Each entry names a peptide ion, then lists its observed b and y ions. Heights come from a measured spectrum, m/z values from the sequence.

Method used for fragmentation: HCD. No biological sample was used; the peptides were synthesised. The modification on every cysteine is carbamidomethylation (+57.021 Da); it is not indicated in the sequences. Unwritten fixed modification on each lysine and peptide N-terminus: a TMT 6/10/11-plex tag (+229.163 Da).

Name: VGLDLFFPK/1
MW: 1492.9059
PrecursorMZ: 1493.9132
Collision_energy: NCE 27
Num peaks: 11
473.328 87 y_2
499.344 4 b_3
614.371 28 b_4
620.397 29 y_3
727.455 15 b_5
767.465 13 y_4
874.524 46 b_6
880.549 30 y_5
1021.592 100 b_7
1118.645 5 b_8
1165.682 21 y_8

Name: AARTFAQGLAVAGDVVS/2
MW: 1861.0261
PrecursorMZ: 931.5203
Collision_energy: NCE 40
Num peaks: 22
205.118 7 y_2
301.207 8 b_1
372.244 3 b_2
516.793 34 b_8 2+
528.346 4 b_3
573.335 68 b_9 2+
608.854 100 b_10 2+
629.393 2 b_4
658.388 35 b_11 2+
693.906 12 b_12 2+
722.417 8 b_13 2+
776.462 2 b_5
779.931 52 b_14 2+
830.462 9 y_9
847.499 4 b_6
975.557 5 b_7
1015.542 11 y_11
1032.579 8 b_8
1145.663 7 b_9
1216.700 9 b_10
1315.768 2 b_11
1558.854 4 b_14

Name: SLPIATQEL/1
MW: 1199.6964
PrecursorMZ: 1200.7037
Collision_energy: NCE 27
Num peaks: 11
317.202 15 b_1
430.286 100 b_2
527.339 6 b_3
561.288 5 y_5
640.423 80 b_4
711.460 78 b_5
771.425 73 y_7
812.508 54 b_6
884.509 14 y_8
940.567 43 b_7
1069.609 66 b_8

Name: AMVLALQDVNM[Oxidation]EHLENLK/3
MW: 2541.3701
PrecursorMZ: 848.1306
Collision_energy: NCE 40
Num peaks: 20
301.207 27 b_1
302.205 3 y_3 2+
376.276 59 y_1
432.248 39 b_2
489.360 24 y_2
491.798 11 y_6 2+
531.316 54 b_3
603.403 34 y_3
644.400 68 b_4
715.437 100 b_5
732.445 65 y_4
736.392 1 y_10 2+
828.521 34 b_6
845.529 44 y_5
956.580 11 b_7
982.588 16 y_6
1071.607 29 b_8
1111.631 5 y_7
1170.675 6 b_9
1284.718 4 b_10

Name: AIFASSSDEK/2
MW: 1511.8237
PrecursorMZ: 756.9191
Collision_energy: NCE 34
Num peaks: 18
301.207 100 b_1
376.276 41 y_1
414.291 93 b_2
505.318 87 y_2
561.360 58 b_3
620.345 13 y_3
632.397 40 b_4
707.377 18 y_4
719.429 18 b_5
794.409 22 y_5
806.461 9 b_6
881.441 42 y_6
893.493 4 b_7
952.478 38 y_7
1008.520 46 b_8
1099.547 64 y_8
1137.562 12 b_9
1212.631 27 y_9

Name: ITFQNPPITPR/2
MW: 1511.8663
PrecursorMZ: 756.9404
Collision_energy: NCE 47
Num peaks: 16
175.119 100 y_1
272.172 57 y_2
343.254 81 b_1
373.219 9 y_3
444.302 60 b_2
486.303 2 y_4
583.356 9 y_5
591.370 32 b_3
680.409 24 y_6
719.429 32 b_4
794.452 3 y_7
833.472 28 b_5
922.510 2 y_8
930.525 1 b_6
1069.579 2 y_9
1170.627 3 y_10

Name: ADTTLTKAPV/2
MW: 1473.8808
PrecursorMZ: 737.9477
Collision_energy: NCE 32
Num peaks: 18
215.139 7 y_2
286.176 1 y_3
301.207 9 b_1
416.234 26 b_2
517.282 4 b_3
595.363 42 b_7 2+
618.330 6 b_4
630.882 100 b_8 2+
643.434 6 y_4
679.408 5 b_9 2+
731.414 7 b_5
744.482 9 y_5
832.461 4 b_6
857.566 3 y_6
958.613 2 y_7
1059.661 7 y_8
1174.688 3 y_9
1260.756 1 b_8